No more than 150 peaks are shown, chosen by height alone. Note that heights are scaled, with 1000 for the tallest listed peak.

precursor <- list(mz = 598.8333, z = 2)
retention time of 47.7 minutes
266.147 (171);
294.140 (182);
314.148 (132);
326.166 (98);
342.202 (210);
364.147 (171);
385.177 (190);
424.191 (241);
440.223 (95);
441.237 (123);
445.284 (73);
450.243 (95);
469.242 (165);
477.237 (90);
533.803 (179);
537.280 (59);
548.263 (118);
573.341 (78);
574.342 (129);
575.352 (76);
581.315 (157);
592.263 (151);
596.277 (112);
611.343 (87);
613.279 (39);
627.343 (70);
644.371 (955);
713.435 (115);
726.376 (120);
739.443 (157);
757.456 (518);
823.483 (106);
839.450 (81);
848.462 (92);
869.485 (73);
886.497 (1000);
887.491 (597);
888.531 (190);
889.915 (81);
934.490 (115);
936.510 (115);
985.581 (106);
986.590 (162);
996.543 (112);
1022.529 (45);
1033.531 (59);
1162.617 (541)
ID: NPVEIAQNAIK
Reliability: almost certain
Modified residues: none
Backbone bonds with an ion: 6 of 10
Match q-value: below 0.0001
Protein: Signal recognition particle protein (ffh, A0A1M5KVF0)
Protein's organism: Flavobacterium johnsoniae
Neutral mass: 1195.652 Da
Residues whose order the peaks leave open: N1-P2, N8-K11
Fragment matches:
b3-NH3	294.140
internal AQN	314.148
b4	440.223
y4	445.284
y5	573.341
y6-NH3	627.343
y6	644.371
y7	757.456
y8-NH3	869.485
y8	886.497
y9	985.581
b10-NH3	1033.531

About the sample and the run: Sample origin: Flavobacterium johnsoniae. Conditions of this sample: medium: CYE medium. Proteolysis: trypsin. MS instrument: timsTOF Pro.